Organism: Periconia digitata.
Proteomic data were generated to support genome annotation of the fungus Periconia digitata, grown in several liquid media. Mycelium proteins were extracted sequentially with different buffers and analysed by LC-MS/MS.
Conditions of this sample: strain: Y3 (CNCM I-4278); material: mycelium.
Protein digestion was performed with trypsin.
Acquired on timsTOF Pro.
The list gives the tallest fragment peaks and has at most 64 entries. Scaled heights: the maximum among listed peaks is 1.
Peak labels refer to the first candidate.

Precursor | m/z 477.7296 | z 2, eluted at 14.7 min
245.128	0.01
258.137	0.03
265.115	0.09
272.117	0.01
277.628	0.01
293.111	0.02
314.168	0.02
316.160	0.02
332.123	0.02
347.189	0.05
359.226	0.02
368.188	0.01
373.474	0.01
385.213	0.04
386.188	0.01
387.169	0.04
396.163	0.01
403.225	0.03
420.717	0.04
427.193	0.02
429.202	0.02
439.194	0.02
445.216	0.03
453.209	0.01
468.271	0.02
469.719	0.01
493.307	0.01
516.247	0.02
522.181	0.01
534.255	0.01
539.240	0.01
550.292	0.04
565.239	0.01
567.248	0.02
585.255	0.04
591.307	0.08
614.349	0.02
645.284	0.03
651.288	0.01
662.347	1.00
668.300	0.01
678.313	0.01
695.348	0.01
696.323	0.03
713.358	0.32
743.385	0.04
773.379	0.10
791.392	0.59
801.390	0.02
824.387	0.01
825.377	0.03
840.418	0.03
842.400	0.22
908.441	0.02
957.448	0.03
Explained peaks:
347.189: y(3) +AEK
591.307: y(5) +LM
662.347: y(6) +A
791.392: y(7) +E
293.111: b(2) +YE
773.379: y(7)-H2O
265.115: a(2)
245.128: internal LM
314.168: internal EAL
332.123: internal MAE
Candidates, best first:
  YEALMAEK, probability 95%
PTMs: none
Formula: C42H67N9O14S
Error: -8.6 ppm
Cleavages seen: 4 of 7
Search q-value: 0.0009
Observed mass: 953.445 Da